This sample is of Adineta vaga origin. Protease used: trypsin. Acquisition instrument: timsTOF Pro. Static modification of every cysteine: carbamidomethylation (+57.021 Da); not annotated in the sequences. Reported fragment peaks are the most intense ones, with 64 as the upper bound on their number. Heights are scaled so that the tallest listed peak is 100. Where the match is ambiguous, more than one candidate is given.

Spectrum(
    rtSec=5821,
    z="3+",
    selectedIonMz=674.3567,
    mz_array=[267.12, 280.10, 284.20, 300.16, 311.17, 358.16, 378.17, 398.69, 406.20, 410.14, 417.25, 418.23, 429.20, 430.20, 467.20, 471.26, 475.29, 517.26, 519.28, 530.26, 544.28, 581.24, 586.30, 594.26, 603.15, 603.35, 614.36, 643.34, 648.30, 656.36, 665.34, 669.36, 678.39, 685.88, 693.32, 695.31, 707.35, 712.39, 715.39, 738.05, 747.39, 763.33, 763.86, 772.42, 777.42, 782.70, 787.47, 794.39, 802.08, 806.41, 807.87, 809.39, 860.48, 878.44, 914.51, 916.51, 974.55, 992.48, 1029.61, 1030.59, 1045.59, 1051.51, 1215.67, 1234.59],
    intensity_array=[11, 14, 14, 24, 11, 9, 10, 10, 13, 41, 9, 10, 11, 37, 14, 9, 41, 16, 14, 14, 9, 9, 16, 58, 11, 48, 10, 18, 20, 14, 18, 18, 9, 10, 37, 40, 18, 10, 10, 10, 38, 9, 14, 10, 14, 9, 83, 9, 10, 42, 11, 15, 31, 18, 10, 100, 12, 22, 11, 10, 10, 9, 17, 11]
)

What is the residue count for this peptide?
18 residues in total.

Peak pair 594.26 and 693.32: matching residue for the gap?
The difference is 99.06, which corresponds to valine (V), residue mass 99.07.

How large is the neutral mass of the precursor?
Multiplying (m/z − 1.00728) by 3 gives a neutral mass of 2020.048 Da.

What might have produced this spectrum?
YDMLAVLADIELAQSIQK (confidence 99%)

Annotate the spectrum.
916.51 -> y8, 787.47 -> y7, 594.26 -> b5, 603.35 -> y5, 806.41 -> b7, 475.29 -> y4, 410.14 -> b3, 693.32 -> b6, 300.16 -> int(LAD), 992.48 -> b9, 665.34 -> a6, 1215.67 -> y11, 656.36 -> y12-NH3 2+, 284.20 -> int(LAV), 1234.59 -> b11, 429.20 -> int(ADIE), 1029.61 -> y9

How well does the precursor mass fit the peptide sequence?
The computed m/z is 674.3590; the error is therefore -3.4 ppm.

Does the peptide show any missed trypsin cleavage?
Missed sites: 0.

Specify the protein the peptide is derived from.
Poly [ADP-ribose] polymerase (EDS130_LOCUS13543, A0A814EN69, Adineta ricciae), residues 315 to 332; the same sequence is also encoded elsewhere (other genes: 8).

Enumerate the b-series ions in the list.
b3, b5, b6, b7, b9 and b11.